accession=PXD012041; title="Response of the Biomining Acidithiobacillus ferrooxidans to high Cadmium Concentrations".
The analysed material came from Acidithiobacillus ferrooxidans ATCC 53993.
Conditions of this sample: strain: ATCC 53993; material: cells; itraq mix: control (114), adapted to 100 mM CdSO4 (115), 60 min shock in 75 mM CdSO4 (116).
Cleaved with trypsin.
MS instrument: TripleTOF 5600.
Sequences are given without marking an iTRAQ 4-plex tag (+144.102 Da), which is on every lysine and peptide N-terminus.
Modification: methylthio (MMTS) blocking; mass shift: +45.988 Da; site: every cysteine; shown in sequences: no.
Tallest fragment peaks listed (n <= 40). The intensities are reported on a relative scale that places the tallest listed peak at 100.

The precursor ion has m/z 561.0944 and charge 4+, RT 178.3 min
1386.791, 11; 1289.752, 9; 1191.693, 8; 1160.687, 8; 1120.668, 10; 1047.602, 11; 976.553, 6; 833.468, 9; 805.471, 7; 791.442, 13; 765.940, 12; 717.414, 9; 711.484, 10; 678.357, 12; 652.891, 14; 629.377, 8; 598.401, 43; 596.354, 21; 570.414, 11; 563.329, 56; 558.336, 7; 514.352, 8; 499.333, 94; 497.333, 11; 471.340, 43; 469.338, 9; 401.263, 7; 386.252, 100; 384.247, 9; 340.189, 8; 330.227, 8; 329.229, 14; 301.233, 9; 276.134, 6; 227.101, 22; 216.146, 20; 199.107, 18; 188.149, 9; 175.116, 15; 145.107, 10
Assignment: AIGLVLPELAGKLDGFAIR
Posterior probability: 99%
Chemical formula: C99[13C]6H177N25[15N]2O26
Theoretical neutral mass: 2240.3500 Da
Intensity explained: 84%
Bond coverage: 14 of 18
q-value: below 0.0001
Neutral mass: 2240.348 Da
Labelled peaks:
b3 386.252
b4 499.333
y5 563.329
a4 471.340
b5 598.401
internal-PE 227.101
y10^2+ 596.354
b1 216.146
internal-PE-CO 199.107
y1 175.116
b2 329.229
y11^2+ 652.891
y7 791.442
y13^2+ 765.940
y6 678.357
b6 711.484
whole tag 145.107
y9 1120.668
a1 188.149
y12^2+ 717.414
a2 301.233
y10 1191.693
internal-GK 330.227
internal-LPE 340.189
internal-GKLD 558.336
internal-AGK 401.263
internal-GFA 276.134